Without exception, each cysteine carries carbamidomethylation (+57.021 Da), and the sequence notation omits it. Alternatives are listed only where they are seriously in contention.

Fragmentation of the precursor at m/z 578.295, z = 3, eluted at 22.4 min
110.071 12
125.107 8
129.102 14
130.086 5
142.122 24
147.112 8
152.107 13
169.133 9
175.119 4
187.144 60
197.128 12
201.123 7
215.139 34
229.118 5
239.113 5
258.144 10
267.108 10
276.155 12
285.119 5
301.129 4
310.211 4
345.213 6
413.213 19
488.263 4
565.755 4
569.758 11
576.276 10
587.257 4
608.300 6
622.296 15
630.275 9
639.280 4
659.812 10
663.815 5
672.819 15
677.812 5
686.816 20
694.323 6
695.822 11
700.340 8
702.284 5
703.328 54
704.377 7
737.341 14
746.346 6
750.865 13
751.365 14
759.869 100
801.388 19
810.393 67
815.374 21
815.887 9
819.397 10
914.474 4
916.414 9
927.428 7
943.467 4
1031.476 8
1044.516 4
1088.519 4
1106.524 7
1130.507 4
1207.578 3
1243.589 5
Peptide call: LTLSMRPDDKYHEK, probability 0.99
Modified residues: none; Matched intensity: 66%; Backbone bonds with an ion: 11 of 13; Protein: Presequence protease, mitochondrial (PITRM1, Q5JRX3); Residues: 500-513
Peak annotations: 759.87 y12++; 810.39 y13++; 187.14 a2; 703.33 y11++; 215.14 b2; 801.39 y6-H2O; 413.21 y3; 129.10 y1-H2O; 751.37 y12-H2O++ isotope; 750.87 y12-H2O++; 197.13 b2-H2O; 110.07 imm. H; 276.16 y2; 819.40 y6; 258.14 y2-H2O; 267.11 int HE; 576.28 y4; 659.81 y10++; 916.41 y7-H2O; 1031.48 y8; 147.11 y1; 704.38 y5; 201.12 int LS; 694.32 y11-H2O++; 130.09 y1-NH3; 239.11 int HE-CO; 310.21 b3-H2O; 488.26 int LSMR; 301.13 int YH; 914.47 b8

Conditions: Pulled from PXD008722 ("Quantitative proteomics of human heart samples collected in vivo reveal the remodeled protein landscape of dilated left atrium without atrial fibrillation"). The sample was prepared from Homo sapiens. The sample: material: right atrium biopsy; clinical group: mitral valve regurgitation; fraction: 3. The enzyme used for digestion was trypsin. Mass spectrometer Q Exactive, fragmentation HCD.